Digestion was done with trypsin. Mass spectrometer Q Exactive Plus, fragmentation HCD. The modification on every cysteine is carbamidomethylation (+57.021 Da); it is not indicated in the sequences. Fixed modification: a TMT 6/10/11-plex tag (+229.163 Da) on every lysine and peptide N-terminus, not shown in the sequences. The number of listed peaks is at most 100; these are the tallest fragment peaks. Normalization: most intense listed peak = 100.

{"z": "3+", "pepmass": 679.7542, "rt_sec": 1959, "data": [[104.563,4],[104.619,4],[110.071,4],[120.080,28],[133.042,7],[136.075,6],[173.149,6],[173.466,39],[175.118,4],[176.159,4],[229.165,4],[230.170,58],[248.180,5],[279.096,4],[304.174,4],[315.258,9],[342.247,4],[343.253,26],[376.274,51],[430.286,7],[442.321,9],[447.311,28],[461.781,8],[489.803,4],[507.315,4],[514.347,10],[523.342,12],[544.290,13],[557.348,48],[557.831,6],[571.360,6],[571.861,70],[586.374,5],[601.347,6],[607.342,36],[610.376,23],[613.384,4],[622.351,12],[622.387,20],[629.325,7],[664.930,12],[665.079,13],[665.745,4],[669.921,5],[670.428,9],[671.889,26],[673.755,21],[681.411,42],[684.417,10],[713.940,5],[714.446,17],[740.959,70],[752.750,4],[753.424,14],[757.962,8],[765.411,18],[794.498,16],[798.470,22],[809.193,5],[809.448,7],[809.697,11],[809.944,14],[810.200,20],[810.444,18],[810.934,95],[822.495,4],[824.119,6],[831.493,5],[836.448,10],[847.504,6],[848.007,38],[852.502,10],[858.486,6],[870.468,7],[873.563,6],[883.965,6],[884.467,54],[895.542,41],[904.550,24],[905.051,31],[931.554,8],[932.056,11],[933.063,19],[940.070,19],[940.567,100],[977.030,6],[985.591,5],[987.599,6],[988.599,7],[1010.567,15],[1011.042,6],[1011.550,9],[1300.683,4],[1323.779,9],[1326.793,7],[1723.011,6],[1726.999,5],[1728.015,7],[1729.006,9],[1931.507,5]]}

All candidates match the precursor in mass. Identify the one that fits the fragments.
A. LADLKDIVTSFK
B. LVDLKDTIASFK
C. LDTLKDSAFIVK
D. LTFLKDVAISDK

Answer: B
Matched b and y ions by option: 8 for A, 21 for B, 4 for C and 4 for D.

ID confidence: very high, 99%
Ions assigned: 376.274 = y1 +K; 523.342 = y2 +F; 610.376 = y3 +S; 681.411 = y4 +A; 794.498 = y5 +I; 895.542 = y6 +T; 1010.567 = y7 +D; 684.417 = y8^2 +K; 740.959 = y9^2 +L; 798.470 = y10^2 +D; 848.007 = y11^2 +V; 343.253 = b1 +L; 442.321 = b2 +V; 557.348 = b3 +D; 670.428 = b4 +L; 514.347 = b5^2 +K; 571.861 = b6^2 +D; 622.387 = b7^2 +T; 714.446 = b9^2 +IA; 757.962 = b10^2 +S; 831.493 = b11^2 +F; 613.384 = b7-H2O^2; 669.921 = b8-H2O^2; 822.495 = b11-H2O^2; 315.258 = a1; 673.755 = precursor-H2O^3; 586.374 = int DLK; 120.080 = imm. F; 230.170 = tag ion
Probably mixed in: ANEVNKEVYDFLASACAK, charge 4, m/z 679.87; its peaks: 447.311 = y2; 544.290 = b3; 607.342 = y3; 765.411 = y5; 836.448 = y6